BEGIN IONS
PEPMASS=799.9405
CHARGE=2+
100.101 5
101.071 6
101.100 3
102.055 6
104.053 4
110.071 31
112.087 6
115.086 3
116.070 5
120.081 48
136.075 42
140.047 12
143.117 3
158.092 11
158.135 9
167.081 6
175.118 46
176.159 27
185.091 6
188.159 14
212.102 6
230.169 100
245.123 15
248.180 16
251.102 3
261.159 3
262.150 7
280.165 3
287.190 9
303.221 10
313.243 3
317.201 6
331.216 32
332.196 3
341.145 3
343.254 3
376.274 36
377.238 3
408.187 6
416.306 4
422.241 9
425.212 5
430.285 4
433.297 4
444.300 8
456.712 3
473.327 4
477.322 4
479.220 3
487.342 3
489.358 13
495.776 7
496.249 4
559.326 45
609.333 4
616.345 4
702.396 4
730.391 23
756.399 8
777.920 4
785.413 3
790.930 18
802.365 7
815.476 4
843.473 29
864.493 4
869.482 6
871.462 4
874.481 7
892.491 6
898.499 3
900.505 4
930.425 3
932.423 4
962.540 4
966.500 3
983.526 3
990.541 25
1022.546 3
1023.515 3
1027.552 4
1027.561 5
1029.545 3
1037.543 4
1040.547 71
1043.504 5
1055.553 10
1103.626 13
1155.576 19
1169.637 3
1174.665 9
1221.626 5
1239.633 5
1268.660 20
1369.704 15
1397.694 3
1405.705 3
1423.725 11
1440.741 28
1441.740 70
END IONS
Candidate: [+229.1629]-TIDGNLFLAYSR, probability 0.99
Elemental formula: C70[13C]4H116N17[15N]O21; Share of listed intensity explained: 57%; Backbone bonds with an ion: 11 of 11; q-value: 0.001
Peak labels:
imm R-NH3	112.087
imm F	120.081
imm Y	136.075
y1-NH3	158.092
y1	175.118
intact tag	230.169
y2-NH3	245.123
int(YS)	251.102
int(LF)	261.159
y2	262.150
a1	303.221
b1	331.216
int(FLA)	332.196
y3-NH3	408.187
a2	416.306
y3	425.212
b2	444.300
y4-NH3	479.220
y4	496.249
b3	559.326
y5	609.333
b4	616.345
a5	702.396
b5	730.391
y6	756.399
parent-H2O 2+	790.930
a6	815.476
b6	843.473
y7	869.482
a7	962.540
y8-NH3	966.500
y8	983.526
b7	990.541
y9-H2O	1022.546
y9-NH3	1023.515
y9	1040.547
b8	1103.626
y10	1155.576
b9	1174.665
y11	1268.660

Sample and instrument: In terms of species, the sample is from Nematostella vectensis. Cleaved with trypsin. Instrument of acquisition: Q Exactive.